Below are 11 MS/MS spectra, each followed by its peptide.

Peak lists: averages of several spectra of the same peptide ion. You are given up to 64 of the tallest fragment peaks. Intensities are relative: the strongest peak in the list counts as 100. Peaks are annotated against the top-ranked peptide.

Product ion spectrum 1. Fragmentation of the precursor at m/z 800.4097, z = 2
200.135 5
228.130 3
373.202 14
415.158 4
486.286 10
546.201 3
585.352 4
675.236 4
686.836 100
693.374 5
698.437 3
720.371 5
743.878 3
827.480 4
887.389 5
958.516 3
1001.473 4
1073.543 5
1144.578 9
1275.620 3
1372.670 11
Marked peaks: 373.202 y3 | 486.286 y4 | 585.352 y5 | 698.437 y6 | 827.480 y7 | 958.516 y8 | 1073.543 y9 | 1144.578 y10 | 1275.620 y11 | 1372.670 y12 | 686.836 y12^2 | 228.130 b2 | 200.135 a2 | 415.158 int(PMAD) | 546.201 int(PMADM) | 675.236 int(PMADME)
What it could be: {"NIPMADMEIVLPEK": "secure"}
Mods: none | Calculated mass: 1598.8048 Da | Share of listed intensity explained: 89%

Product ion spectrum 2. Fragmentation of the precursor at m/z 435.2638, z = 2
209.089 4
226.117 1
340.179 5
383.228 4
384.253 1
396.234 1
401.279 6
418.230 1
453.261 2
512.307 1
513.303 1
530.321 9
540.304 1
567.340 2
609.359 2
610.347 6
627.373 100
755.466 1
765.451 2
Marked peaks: 401.279 y3 | 530.321 y4 | 627.373 y5 | 755.466 y6 | 384.253 y3-NH3 | 512.307 y4-H2O | 513.303 y4-NH3 | 609.359 y5-H2O | 610.347 y5-NH3 | 226.117 b2-NH3
What it could be: {"NKPELLR": "secure"}
Mods: none | Calculated mass: 868.5131 Da | Share of listed intensity explained: 85%

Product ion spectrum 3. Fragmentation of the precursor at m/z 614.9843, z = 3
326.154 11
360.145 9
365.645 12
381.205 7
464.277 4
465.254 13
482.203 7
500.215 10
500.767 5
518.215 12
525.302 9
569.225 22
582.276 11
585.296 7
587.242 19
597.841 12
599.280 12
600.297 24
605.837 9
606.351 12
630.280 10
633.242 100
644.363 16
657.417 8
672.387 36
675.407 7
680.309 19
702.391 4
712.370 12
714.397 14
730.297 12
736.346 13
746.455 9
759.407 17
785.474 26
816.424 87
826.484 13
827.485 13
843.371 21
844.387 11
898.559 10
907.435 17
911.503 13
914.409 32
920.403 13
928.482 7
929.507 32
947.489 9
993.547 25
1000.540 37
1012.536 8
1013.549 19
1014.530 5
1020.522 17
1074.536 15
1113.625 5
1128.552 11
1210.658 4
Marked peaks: 525.302 y5 | 672.387 y6 | 759.407 y7 | 816.424 y8 | 929.507 y9 | 465.254 y9^2 | 1000.540 y10 | 500.767 y10^2 | 1113.625 y11 | 1210.658 y12 | 605.837 y12^2 | 360.145 b3 | 518.215 b5 | 633.242 b6 | 730.297 b7 | 843.371 b8 | 914.409 b9 | 911.503 y9-H2O | 500.215 b5-H2O | 844.387 b8 iso1
What it could be: {"PDFSADPIAIGSFHAVAK": "secure"}
Mods: none | Calculated mass: 1841.9312 Da | Share of listed intensity explained: 50%

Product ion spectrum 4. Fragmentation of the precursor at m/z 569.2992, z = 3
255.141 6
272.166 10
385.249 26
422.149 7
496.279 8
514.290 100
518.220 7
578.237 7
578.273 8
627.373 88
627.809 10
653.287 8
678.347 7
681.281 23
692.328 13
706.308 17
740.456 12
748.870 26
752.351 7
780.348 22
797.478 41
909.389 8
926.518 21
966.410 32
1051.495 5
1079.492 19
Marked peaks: 272.166 y2 | 385.249 y3 | 514.290 y4 | 627.373 y5 | 740.456 y6 | 797.478 y7 | 926.518 y8 | 518.220 b4 | 681.281 b5 | 780.348 b6 | 909.389 b7 | 966.410 b8 | 1079.492 b9 | 255.141 y2-NH3 | 496.279 y4-H2O | 653.287 a5 | 752.351 a6 | 1051.495 a9 | 422.149 int(EEY)
What it could be: {"MKEEYVEGLIEIPR": "secure"}
Mods: none | Calculated mass: 1704.8757 Da | Share of listed intensity explained: 84%

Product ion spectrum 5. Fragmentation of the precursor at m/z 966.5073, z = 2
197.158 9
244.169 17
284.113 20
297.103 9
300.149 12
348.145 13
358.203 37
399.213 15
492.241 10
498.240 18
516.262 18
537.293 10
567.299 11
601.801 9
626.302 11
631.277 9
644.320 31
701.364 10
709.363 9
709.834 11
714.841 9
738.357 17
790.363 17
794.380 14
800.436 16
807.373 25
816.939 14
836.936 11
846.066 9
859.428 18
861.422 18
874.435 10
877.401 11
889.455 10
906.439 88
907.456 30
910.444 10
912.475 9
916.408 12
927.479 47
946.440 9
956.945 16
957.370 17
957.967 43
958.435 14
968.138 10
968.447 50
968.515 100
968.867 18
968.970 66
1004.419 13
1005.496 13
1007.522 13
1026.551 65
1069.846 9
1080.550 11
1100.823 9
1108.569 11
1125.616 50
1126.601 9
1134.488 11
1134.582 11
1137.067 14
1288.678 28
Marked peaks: 244.169 y2 | 358.203 y3 | 927.479 y8 | 1026.551 y9 | 1125.616 y10 | 1288.678 y11 | 516.262 b5 | 644.320 b6 | 807.373 b7 | 906.439 b8 | 910.444 y8-NH3 | 1108.569 y10-NH3 | 626.302 b6-H2O | 790.363 b7-NH3 | 957.967 p-NH3^2 | 492.241 int(TQYV) | 907.456 b8 iso1 | 1126.601 y10 iso1
What it could be: {"N[Deamidated]SVLTQYVVQDLNVNPK": "probable"}
Mods: deamidation on N1 | Calculated mass: 1931.0000 Da | Share of listed intensity explained: 42%

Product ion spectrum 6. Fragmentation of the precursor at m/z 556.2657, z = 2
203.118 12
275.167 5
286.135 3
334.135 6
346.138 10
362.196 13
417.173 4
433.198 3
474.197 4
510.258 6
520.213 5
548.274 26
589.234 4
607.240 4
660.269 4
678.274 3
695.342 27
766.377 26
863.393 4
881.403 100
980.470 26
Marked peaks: 275.167 y3 | 362.196 y4 | 548.274 y5 | 695.342 y6 | 766.377 y7 | 881.403 y8 | 980.470 y9 | 346.138 b3 | 417.173 b4 | 863.393 y8-H2O | 203.118 a2 | 286.135 int(VDA) | 334.135 int(DAF) | 433.198 int(VDAF) | 520.213 int(DAFW)
What it could be: {"MVDAFWSAGK": "secure"}
Mods: none | Calculated mass: 1110.5168 Da | Share of listed intensity explained: 92%

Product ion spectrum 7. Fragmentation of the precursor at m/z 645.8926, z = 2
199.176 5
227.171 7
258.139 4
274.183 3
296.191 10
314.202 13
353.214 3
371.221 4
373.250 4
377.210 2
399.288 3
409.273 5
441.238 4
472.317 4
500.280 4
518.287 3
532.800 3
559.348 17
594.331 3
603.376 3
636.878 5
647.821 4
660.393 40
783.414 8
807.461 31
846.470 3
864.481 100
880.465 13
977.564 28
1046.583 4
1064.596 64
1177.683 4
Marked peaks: 274.183 y2 | 373.250 y3 | 472.317 y4 | 559.348 y5 | 660.393 y6 | 807.461 y7 | 864.481 y8 | 977.564 y9 | 1064.596 y10 | 532.800 y10^2 | 1177.683 y11 | 227.171 b2 | 314.202 b3 | 846.470 y8-H2O | 1046.583 y10-H2O | 296.191 b3-H2O | 409.273 b4-H2O | 199.176 a2 | 636.878 p-H2O^2 | 258.139 int(SLG) | 371.221 int(LSLG)
What it could be: {"LLSLGFTSVVVR": "secure"}
Mods: none | Calculated mass: 1289.7707 Da | Share of listed intensity explained: 88%

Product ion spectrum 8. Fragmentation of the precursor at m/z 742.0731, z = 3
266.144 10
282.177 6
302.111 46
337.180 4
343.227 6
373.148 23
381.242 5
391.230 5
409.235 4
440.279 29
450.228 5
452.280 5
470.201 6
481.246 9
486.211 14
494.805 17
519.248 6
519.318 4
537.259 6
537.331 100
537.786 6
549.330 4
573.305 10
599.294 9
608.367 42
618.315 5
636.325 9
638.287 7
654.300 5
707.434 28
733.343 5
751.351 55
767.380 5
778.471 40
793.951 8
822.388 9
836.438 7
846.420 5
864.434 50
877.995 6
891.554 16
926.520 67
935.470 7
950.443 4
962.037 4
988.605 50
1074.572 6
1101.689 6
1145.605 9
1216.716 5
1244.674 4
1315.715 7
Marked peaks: 343.227 y3 | 440.279 y4 | 537.331 y5 | 608.367 y6 | 707.434 y7 | 778.471 y8 | 891.554 y9 | 988.605 y10 | 494.805 y10^2 | 1101.689 y11 | 1216.716 y12 | 793.951 y16^2 | 877.995 y18^2 | 926.520 y19^2 | 962.037 y20^2 | 302.111 b2 | 373.148 b3 | 470.201 b4 | 638.287 b6 | 266.144 int(APP) | 282.177 int(PLA) | 337.180 int(APPA) | 381.242 int(PLAV) | 391.230 int(PPPV) | 450.228 int(PPAPS) | 452.280 int(PLAVA) | 486.211 int(PSSVD) | 537.259 int(PPAPSS) | 549.330 int(PLAVAP) | 599.294 int(PSSVDL)
What it could be: {"[Acetyl]-MQAPPAPSSVDLPLAVAPPPVK": "secure"}
Mods: acetylation on the N-terminus | Calculated mass: 2223.1973 Da | Share of listed intensity explained: 71%

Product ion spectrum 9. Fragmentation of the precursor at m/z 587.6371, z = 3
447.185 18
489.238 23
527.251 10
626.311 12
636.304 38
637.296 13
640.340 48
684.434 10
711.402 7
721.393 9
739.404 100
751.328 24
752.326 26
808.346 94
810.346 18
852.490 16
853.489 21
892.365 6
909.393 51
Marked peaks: 489.238 y4 | 636.304 y5 | 751.328 y6 | 808.346 y7 | 909.393 y8 | 640.340 b5 | 739.404 b6 | 852.490 b7 | 892.365 y8-NH3 | 721.393 b6-H2O | 711.402 a6 | 527.251 int(HFIE) | 637.296 y5 iso1
What it could be: {"LHFIEVITGDFANER": "secure"}
Mods: none | Calculated mass: 1759.8893 Da | Share of listed intensity explained: 81%

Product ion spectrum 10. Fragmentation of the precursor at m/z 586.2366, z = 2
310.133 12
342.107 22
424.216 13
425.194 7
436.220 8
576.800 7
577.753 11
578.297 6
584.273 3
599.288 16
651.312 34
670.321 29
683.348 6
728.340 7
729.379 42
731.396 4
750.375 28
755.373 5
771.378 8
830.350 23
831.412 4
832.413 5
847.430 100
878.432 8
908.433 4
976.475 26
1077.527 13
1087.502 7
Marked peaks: 342.107 y2 | 436.220 b4 | 599.288 b5 | 670.321 b6 | 830.350 b7
What it could be: {"NHLAYAC[Carbamidomethyl]YC[Carbamidomethyl]": "secure"}
Mods: carbamidomethylation on C7 and carbamidomethylation on C9 | Calculated mass: 1170.4587 Da | Share of listed intensity explained: 21%

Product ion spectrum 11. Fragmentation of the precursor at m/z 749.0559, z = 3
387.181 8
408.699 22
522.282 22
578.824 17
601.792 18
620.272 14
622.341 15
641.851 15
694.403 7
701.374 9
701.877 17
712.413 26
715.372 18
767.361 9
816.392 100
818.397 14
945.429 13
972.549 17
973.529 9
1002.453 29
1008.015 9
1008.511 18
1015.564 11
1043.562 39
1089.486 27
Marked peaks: 620.272 y5 | 816.392 y7 | 408.699 y7^2 | 945.429 y8 | 1002.453 y9 | 1089.486 y10 | 601.792 y11^2 | 767.361 y14^2 | 712.413 b6 | 1043.562 b9 | 522.282 b9^2 | 578.824 b10^2 | 622.341 b11^2 | 715.372 b13^2 | 694.403 b6-H2O | 641.851 b12-H2O^2 | 1015.564 a9 | 387.181 int(LSGE)
What it could be: {"LIDKLEPYALSGEPVNMEAR": "probable"}
Mods: none | Calculated mass: 2244.1460 Da | Share of listed intensity explained: 81%

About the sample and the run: This sample is of Zea mays origin. Fragmentation type: CID.